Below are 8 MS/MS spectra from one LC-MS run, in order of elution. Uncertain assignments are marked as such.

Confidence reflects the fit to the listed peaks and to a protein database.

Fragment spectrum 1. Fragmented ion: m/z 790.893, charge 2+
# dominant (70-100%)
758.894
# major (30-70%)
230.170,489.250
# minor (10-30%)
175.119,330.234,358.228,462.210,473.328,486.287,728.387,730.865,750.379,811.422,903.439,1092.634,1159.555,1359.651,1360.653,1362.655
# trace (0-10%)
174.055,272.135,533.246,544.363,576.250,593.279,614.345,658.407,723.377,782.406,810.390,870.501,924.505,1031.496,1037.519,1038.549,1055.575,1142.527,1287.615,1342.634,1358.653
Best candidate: (tmt)-QQQGGM(ox)INW(kyn)NR [0.90]
Formula: C62[13C]4H106N21[15N]O21S
Order taken from the database: M6-I7, N8-N10
Assignments: y1+ at 175.119; whole tag at 230.170; y2-NH3+ at 272.135; a1+ at 330.234; b1+ at 358.228; y3-NH3+ at 462.210; b2+ at 486.287; y4-NH3+ at 576.250; y4+ at 593.279; b3+ at 614.345; b5+ at 728.387; parent-CH4SO++ at 758.894; b6-CH4SO+ at 811.422; y8-CH4SO+ at 903.439; b7-CH4SO+ at 924.505; y9-CH4SO+ at 1031.496; b8-CH4SO+ at 1038.549; y10-CH4SO+ at 1159.555

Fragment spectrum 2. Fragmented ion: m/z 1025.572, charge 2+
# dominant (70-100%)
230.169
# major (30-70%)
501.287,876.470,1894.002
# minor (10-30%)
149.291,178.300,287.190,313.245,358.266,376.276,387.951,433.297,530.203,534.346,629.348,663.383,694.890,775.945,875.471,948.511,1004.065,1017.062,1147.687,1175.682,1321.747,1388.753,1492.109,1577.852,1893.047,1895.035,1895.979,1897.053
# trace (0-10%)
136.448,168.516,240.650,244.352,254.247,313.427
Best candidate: (tmt)-GVDQTSK(tmt)PDETGK(tmt) via the M+1 peak [0.98]
Formula: C79[13C]12H152N19[15N]3O30
Source protein: Zinc finger protein 638 (Zfp638, E9QML5)
Order taken from the database: V2-D3, T5-K7, P8-D9
Assignments: whole tag at 230.169; b1+ at 287.190; a2+ at 358.266; y1+ at 376.276; y2+ at 433.297; b3+ at 501.287; y3+ at 534.346; b4+ at 629.348; y4+ at 663.383; y6+ at 875.471; y6+ 13C at 876.470

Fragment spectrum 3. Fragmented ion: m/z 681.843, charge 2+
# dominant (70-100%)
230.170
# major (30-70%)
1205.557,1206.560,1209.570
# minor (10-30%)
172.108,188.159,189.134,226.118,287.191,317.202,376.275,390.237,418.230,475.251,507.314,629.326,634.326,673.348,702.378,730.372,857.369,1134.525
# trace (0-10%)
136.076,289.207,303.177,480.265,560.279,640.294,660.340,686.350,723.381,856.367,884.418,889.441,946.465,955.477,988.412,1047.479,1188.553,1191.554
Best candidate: (tmt)-SYC(cam)SEMK(tmt) [0.60]
Assignments: imm. Y at 136.076; whole tag at 230.170; a1+ at 289.207; b1+ at 317.202; y1+ at 376.275; b2+ at 480.265; y2+ at 507.314; b3+ at 640.294; y4+ at 723.381; b5+ at 856.367

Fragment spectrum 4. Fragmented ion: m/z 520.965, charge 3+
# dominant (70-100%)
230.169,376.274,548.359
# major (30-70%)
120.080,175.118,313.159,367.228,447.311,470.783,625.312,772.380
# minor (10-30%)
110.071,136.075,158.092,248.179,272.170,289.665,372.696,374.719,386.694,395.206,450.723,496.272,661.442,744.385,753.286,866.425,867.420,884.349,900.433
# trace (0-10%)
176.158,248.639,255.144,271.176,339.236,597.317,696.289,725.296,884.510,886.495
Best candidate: (tmt)-HEEFQITAK(tmt) [0.99]
Formula: C65[13C]8H115N15[15N]2O20
Order taken from the database: none
Assignments: imm. H at 110.071; imm. F at 120.080; whole tag at 230.169; b2++ at 248.639; b3++ at 313.159; a1+ at 339.236; b1+ at 367.228; y1+ at 376.274; b4++ at 386.694; y2+ at 447.311; b5++ at 450.723; b2+ at 496.272; y3+ at 548.359; a3+ at 597.317; b3+ at 625.312; y4+ at 661.442; a4+ at 744.385; b4+ at 772.380; b5+ at 900.433

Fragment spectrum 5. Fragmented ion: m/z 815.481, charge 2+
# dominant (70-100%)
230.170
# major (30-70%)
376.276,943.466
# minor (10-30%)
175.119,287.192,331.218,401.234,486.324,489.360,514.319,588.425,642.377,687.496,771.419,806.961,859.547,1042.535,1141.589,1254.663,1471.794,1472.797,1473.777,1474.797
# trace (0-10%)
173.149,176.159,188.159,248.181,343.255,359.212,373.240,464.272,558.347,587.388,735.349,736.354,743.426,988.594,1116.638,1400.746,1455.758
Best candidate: (tmt)-GNIQEGDVVLK(tmt) [0.99]
Formula: C66[13C]8H126N16[15N]2O22
Order taken from the database: G6-D7
Assignments: whole tag at 230.170; b1+ at 287.192; a2+ at 373.240; y1+ at 376.276; b2+ at 401.234; a3+ at 486.324; y2+ at 489.360; b3+ at 514.319; y3+ at 588.425; b4+ at 642.377; y4+ at 687.496; a5+ at 743.426; b5+ at 771.419; parent-NH3++ at 806.961; y6+ at 859.547; b7+ at 943.466; y7+ at 988.594; b8+ at 1042.535; y8+ at 1116.638

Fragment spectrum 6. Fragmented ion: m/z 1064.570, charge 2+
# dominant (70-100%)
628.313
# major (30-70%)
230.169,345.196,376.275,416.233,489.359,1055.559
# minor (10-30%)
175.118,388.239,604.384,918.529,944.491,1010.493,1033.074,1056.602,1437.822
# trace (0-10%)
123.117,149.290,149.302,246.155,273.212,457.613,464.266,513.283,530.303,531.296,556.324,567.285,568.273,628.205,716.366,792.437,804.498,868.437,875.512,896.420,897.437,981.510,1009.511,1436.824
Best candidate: (tmt)-DAPN(deam)GPNLPM(ox)ATVDIK(tmt) [0.95]
Formula: C87[13C]8H156N20[15N]2O30S
Source protein: Actin nucleation-promoting factor WASL (Wasl, Q91YD9)
Order taken from the database: G5-N7, P9-A11, T12-V13
Assignments: whole tag at 230.169; b1+ at 345.196; y1+ at 376.275; a2+ at 388.239; b2+ at 416.233; y2+ at 489.359; b3+ at 513.283; y3+ at 604.384; b4+ at 628.313; y5+ at 804.498; a7+ at 868.437; b7+ at 896.420; a8+ at 981.510; b8+ at 1009.511; parent-H2O++ at 1055.559; y12-CH4SO+ at 1436.824; y12-CH4SO+ 13C at 1437.822

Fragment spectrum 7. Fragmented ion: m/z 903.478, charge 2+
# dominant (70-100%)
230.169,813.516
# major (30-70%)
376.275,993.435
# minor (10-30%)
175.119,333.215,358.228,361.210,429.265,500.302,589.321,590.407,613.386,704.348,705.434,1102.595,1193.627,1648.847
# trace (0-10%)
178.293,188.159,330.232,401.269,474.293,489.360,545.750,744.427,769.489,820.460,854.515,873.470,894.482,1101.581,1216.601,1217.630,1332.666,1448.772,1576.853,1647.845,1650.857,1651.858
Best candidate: (tmt)-MLDDSSDPILTTIR [0.90]
Formula: C74[13C]4H133N18[15N]O27S
Order taken from the database: S5-D7, P8-I13
Assignments: y1+ at 175.119; whole tag at 230.169; a1+ at 333.215; b1+ at 361.210; b2+ at 474.293; b3+ at 589.321; b4+ at 704.348; y7+ at 813.516; parent-H2O++ at 894.482; b7+ at 993.435; y10+ at 1102.595; y11+ at 1217.630; y12+ at 1332.666

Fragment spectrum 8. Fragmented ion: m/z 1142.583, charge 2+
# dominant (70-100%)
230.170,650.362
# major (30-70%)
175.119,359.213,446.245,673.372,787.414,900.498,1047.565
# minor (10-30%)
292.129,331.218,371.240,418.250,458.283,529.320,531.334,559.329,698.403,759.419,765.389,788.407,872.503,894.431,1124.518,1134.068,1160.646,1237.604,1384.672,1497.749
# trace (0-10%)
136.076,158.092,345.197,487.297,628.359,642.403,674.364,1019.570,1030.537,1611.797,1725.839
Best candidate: (tmt)-ESLNNLFITEEDYQALR [0.99]
Formula: C98[13C]4H159N24[15N]O34
Order taken from the database: T9-E10, Q14-L16
Assignments: imm. Y at 136.076; y1-NH3+ at 158.092; y1+ at 175.119; whole tag at 230.170; internal-YQ at 292.129; a1+ at 331.218; b1+ at 359.213; a2+ at 418.250; b2+ at 446.245; y4+ at 487.297; a3+ at 531.334; b3+ at 559.329; y5+ at 650.362; b4+ at 673.372; a5+ at 759.419; y6+ at 765.389; b5+ at 787.414; a6+ at 872.503; y7+ at 894.431; b6+ at 900.498; a7+ at 1019.570; b7-NH3+ at 1030.537; b7+ at 1047.565; y9+ at 1124.518; parent-NH3++ at 1134.068; b8+ at 1160.646; y10+ at 1237.604; y11+ at 1384.672; y12+ at 1497.749; y13+ at 1611.797; y14+ at 1725.839

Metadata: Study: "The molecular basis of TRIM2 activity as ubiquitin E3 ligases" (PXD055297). The study's record names Homo sapiens and Mus musculus. Lysis, reduction/alkylation, SP3 trypsin digestion, TMT isobaric labelling, pooling, offline high pH reversed-phase fractionation; nanoLC C18 with DDA on Orbitrap Fusion Lumos, positive mode. The sample: method: TMT isobaric labelling, high pH reversed-phase fractionation, nanoLC-MS/MS DDA; fraction: fraction 10. Protease used: trypsin. The technique used to fragment the peptides was HCD.